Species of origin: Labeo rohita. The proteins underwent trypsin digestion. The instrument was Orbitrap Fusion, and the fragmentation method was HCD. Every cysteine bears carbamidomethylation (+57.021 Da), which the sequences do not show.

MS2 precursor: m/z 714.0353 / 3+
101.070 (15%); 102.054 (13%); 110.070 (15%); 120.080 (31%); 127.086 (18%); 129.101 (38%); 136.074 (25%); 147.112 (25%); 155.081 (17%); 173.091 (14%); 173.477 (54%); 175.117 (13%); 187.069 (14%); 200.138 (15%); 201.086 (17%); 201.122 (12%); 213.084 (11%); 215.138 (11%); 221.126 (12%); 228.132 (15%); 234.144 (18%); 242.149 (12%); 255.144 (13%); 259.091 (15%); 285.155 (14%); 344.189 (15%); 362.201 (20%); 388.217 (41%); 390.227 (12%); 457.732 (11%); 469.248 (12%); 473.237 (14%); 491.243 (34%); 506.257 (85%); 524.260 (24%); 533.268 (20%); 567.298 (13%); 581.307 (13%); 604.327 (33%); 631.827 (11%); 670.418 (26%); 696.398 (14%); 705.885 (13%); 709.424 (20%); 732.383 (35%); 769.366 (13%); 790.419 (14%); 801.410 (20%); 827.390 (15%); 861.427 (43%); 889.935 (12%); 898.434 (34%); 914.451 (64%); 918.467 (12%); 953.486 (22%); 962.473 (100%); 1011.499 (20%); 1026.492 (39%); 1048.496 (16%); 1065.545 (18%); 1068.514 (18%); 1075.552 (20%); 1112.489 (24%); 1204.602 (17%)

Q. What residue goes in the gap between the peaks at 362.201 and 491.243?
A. gap=129.042; residue=glutamate (E); residue mass=129.043

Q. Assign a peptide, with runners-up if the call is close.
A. QKHTQALEELTEQLEQSK (near certain)

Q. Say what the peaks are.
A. 147.112 (y1 +K); 234.144 (y2 +S); 362.201 (y3 +Q); 491.243 (y4 +E); 604.327 (y5 +L); 732.383 (y6 +Q); 861.427 (y7 +E); 962.473 (y8 +T); 1075.552 (y9 +L); 1204.602 (y10 +E); 533.268 (b9(2+)); 889.935 (b15(2+)); 129.101 (y1-H2O); 344.189 (y3-H2O); 173.091 (y3-NH3(2+)); 473.237 (y4-H2O); 120.080 (b2-H2O(2+)); 790.419 (b7-NH3); 918.467 (b8-H2O); 1048.496 (b9-NH3); 524.260 (b9-H2O(2+)); 101.070 (a1); 215.138 (internal-LT); 242.149 (internal-QL); 259.091 (internal-EE); 102.054 (imm E); 110.070 (imm H)

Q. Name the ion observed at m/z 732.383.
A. m/z 732.383 corresponds to y6, i.e. the last 6 residues (QLEQSK), charge 1+.

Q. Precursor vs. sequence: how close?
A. The expected m/z is 714.0342, making the error +1.5 ppm.

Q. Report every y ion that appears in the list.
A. y1, y2, y3, y4, y5, y6, y7, y8, y9 and y10.